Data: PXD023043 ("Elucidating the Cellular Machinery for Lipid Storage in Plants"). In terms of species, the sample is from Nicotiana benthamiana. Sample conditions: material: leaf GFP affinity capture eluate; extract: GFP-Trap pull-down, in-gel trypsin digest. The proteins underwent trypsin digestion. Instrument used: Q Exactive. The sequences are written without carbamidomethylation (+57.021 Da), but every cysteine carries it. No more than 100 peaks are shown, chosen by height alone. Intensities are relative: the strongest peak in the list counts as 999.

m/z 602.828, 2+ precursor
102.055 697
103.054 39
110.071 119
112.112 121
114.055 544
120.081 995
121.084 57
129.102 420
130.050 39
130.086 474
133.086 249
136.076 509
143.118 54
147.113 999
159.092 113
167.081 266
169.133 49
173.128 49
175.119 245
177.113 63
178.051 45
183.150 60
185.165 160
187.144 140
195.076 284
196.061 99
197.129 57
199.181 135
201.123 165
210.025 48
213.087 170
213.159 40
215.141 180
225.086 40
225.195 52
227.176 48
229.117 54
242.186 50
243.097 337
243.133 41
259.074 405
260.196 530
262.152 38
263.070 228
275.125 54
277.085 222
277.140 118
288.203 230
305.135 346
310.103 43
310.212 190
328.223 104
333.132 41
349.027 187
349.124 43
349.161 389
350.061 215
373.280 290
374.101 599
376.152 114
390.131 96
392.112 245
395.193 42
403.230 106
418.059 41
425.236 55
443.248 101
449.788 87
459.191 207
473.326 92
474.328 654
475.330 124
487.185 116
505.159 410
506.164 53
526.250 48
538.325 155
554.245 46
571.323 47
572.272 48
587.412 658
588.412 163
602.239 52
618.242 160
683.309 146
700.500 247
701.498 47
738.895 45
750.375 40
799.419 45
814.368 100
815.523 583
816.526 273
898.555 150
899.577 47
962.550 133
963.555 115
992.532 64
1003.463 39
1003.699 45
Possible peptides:
* [Acetyl]-AEM[Oxidation]DLLTIIK, very high, 99%
Modifications: acetylation on the N-terminus and oxidation on M3; Intensity explained: 52%; Backbone bonds with an ion: 9 of 9; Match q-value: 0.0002; Observed mass: 1203.641 Da; Residues the ladder does not order: none
Assignments: [(102.055, "E immonium"), (114.055, "b1"), (129.102, "y1-H2O"), (130.086, "y1-NH3"), (147.113, "y1"), (225.086, "b2-H2O"), (242.186, "y2-H2O"), (243.097, "b2"), (260.196, "y2"), (310.212, "internal LLT-H2O"), (328.223, "internal LLT"), (373.280, "y3"), (374.101, "internal EM[Oxidation]D-H2O"), (376.152, "internal M[Oxidation]DL"), (390.131, "b3"), (392.112, "internal EM[Oxidation]D"), (443.248, "internal DLLT"), (474.328, "y4"), (475.330, "y4+i"), (505.159, "b4"), (506.164, "b4+i"), (554.245, "b5-CH4SO"), (587.412, "y5"), (588.412, "y5+i"), (618.242, "b5"), (700.500, "y6"), (701.498, "y6+i"), (814.368, "b7-H2O"), (815.523, "y7"), (816.526, "y7+i"), (898.555, "y8-CH4SO"), (962.550, "y8"), (963.555, "y8+i")]